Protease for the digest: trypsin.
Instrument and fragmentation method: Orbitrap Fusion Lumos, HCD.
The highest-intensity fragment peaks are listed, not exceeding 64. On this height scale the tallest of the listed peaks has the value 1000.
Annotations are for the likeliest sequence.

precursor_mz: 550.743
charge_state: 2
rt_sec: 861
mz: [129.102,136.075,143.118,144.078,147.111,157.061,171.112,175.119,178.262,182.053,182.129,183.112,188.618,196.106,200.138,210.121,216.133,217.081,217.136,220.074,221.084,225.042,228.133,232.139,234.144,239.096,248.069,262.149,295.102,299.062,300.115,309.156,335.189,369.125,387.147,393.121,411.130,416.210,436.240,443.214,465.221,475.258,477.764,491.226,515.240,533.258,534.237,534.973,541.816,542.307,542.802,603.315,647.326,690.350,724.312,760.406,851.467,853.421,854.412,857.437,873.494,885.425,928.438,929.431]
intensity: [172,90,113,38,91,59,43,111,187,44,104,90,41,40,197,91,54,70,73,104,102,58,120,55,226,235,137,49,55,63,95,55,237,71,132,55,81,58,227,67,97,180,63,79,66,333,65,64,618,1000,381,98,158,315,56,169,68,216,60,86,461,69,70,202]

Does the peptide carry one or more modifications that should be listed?
Yes, it has carbamidomethylation on C1.

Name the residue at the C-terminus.
Arginine [R].

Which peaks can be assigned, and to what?
mz,ion
690.350,y7
853.421,y8
475.258,y5
248.069,b2
175.119,y1
220.074,a2
603.315,y6
136.075,immonium Y
411.130,b3
393.121,b3-H2O
232.139,y2

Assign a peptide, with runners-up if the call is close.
{"C[Carbamidomethyl]SYSQGSVGR": 0.99}
Likely co-fragmented peptide: QVLIRPC[Carbamidomethyl]SK (2+, m/z 550.82): y1 147.111, b2 228.133, y2 234.144, y4 491.226, y5 647.326, y6 760.406, y7 873.494